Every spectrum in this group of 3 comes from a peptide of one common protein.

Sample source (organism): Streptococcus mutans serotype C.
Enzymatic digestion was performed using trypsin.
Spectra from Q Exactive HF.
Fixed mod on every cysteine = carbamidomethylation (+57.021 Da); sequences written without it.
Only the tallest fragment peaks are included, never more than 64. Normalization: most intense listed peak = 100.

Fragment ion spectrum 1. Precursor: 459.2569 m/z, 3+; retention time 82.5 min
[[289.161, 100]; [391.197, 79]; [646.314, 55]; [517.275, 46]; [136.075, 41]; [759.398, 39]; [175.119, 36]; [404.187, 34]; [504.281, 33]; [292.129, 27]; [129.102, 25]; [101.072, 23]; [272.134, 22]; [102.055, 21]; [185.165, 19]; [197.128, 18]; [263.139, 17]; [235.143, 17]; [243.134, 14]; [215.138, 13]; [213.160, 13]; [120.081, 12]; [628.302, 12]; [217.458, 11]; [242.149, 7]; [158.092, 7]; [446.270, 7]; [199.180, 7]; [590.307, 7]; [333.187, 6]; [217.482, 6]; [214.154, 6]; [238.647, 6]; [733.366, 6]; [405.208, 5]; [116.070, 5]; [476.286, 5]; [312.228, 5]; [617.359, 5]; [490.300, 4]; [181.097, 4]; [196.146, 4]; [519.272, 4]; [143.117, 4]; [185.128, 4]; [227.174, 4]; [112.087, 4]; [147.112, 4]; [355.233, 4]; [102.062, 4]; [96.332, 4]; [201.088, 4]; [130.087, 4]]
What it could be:
- VYQIILEIDNR (prob. 99%)
Ion assignments: 175.119 y1; 289.161 y2; 404.187 y3; 517.275 y4; 646.314 y5; 759.398 y6; 263.139 b2; 391.197 b3; 504.281 b4; 617.359 b5; 158.092 y1-NH3; 272.134 y2-NH3; 628.302 y5-H2O; 235.143 a2; 476.286 a4; 199.180 int II-CO; 214.154 int QI-CO; 215.138 int LE-CO; 227.174 int II; 242.149 int QI; 243.134 int LE; 292.129 int YQ; 355.233 int QII; 101.072 imm(Q); 102.055 imm(E); 112.087 imm(R-NH3); 136.075 imm(Y)

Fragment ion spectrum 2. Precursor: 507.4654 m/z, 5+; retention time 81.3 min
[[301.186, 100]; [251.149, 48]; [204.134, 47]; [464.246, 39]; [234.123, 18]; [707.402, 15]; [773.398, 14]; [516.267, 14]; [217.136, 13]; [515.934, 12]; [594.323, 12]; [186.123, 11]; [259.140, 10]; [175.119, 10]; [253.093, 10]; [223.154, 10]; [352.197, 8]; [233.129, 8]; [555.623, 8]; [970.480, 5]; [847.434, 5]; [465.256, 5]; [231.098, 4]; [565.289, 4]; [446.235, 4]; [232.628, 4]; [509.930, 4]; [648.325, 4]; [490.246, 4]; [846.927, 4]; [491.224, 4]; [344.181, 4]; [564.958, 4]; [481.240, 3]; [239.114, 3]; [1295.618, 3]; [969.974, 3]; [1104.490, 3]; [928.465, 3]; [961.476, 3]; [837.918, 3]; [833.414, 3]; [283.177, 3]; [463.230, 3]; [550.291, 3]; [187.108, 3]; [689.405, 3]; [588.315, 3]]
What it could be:
- LHTELLKEDTLHDFYTLYPGK (prob. 99%)
Ion assignments: 204.134 y2; 301.186 y3; 464.246 y4; 232.628 y4^2; 970.480 y16^2; 251.149 b2; 352.197 b3; 481.240 b4; 594.323 b5; 707.402 b6; 773.398 b13^2; 515.934 b13^3; 846.927 b14^2; 564.958 b14^3; 928.465 b15^2; 186.123 y2-H2O; 187.108 y2-NH3; 283.177 y3-H2O; 961.476 y16-H2O^2; 463.230 b4-H2O; 689.405 b6-H2O; 837.918 b14-H2O^2; 969.974 b16-H2O^2; 223.154 a2; 231.098 int TE; 239.114 int HT; 253.093 int HD; 344.181 int TEL; 516.267 b13^3 isotope; 565.289 b14^3 isotope; 847.434 b14^2 isotope

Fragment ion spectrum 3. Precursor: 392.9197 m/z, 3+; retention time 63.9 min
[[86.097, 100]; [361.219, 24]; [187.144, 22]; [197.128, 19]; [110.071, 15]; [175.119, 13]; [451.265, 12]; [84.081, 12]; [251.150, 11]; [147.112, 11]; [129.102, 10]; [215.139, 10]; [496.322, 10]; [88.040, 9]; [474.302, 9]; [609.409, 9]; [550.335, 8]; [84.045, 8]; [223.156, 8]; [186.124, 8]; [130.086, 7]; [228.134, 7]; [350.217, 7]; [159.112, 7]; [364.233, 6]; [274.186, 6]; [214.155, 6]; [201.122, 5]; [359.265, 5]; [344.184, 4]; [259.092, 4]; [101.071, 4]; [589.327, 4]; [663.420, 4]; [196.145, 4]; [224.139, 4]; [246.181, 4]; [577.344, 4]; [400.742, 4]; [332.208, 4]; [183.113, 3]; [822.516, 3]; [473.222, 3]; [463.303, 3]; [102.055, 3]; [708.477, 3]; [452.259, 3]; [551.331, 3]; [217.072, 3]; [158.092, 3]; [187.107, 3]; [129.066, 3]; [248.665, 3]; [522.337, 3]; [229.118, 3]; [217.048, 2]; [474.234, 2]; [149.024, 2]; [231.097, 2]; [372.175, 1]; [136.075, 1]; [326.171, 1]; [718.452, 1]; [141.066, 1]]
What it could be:
- QLLNVLHIVK (prob. 99%)
Ion assignments: 147.112 y1; 246.181 y2; 359.265 y3; 496.322 y4; 248.665 y4^2; 609.409 y5; 708.477 y6; 822.516 y7; 129.102 y1-H2O; 130.086 y1-NH3; 224.139 b2-H2O; 451.265 b4-H2O; 550.335 b5-H2O; 663.420 b6-H2O; 400.742 b7-H2O^2; 101.071 a1; 214.155 a2; 223.156 int LH-CO; 228.134 int LN; 251.150 int LH; 350.217 int VLH; 364.233 int LHI; 463.303 int VLHI; 84.045 imm(Q-NH3); 84.081 imm(K-NH3); 86.097 imm(L/I); 110.071 imm(H)
Likely interfering peptide: TIEELDLSVR (3+, m/z 392.22): 175.119 y1; 215.139 b2; 274.186 y2; 344.184 b3; 361.219 y3; 473.222 b4; 474.302 y4; 589.327 y5

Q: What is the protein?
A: Alpha-1,4 glucan phosphorylase (IGS65_001035, A0AAX1K3M9).

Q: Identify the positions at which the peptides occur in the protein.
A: VYQIILEIDNR (371-381), LHTELLKEDTLHDFYTLYPGK (426-446), QLLNVLHIVK (544-553).

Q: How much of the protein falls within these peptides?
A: 42 of 798 residues (5%).